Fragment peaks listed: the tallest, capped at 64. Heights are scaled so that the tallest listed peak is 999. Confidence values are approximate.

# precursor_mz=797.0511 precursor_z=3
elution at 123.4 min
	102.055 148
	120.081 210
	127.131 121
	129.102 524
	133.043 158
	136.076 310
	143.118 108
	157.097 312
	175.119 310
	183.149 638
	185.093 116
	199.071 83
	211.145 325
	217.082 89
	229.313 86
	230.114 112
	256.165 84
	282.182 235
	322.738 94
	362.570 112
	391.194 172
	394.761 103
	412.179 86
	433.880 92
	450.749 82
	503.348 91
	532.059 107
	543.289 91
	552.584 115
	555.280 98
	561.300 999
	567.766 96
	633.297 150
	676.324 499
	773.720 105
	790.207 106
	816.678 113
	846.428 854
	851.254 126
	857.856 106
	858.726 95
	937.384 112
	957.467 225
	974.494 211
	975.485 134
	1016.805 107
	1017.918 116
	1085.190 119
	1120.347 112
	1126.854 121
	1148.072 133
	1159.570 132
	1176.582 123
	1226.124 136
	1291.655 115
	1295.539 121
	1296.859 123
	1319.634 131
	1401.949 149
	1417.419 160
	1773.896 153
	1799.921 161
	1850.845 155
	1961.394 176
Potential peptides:
- GVVPLAGTDNEC[Carbamidomethyl]TTQGLDGLSER (very likely)
Precursor error: +3.7 ppm; Bonds covered: 9 of 22; Neutral mass: 2388.131 Da; Residues whose order the peaks leave open: G1-V2, P4-C12, G16-L17, G19-L20, S21-E22
Annotated peaks: 561.30 is y5; 846.43 is y8; 129.10 is a2; 676.32 is y6; 157.10 is b2; 175.12 is y1; 282.18 is int PLA; 957.47 is y9-NH3; 974.49 is y9; 391.19 is y3; 133.04 is imm. C(cam); 102.06 is imm. E; 1159.57 is y11-NH3; 1176.58 is y11; 230.11 is int AGT; 555.28 is int PLAGTD; 543.29 is y5-H2O; 256.17 is b3

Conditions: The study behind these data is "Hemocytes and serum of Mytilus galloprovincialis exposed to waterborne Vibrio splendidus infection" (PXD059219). The sample was prepared from Mytilus galloprovincialis. Conditions of this sample: run type: fraction series; material: hemocytes; tmt mix: 5 control and 5 Vibrio splendidus infected pools; fraction: high pH fraction 1. Proteins were cut into peptides with trypsin. Instrument | LTQ Orbitrap Elite.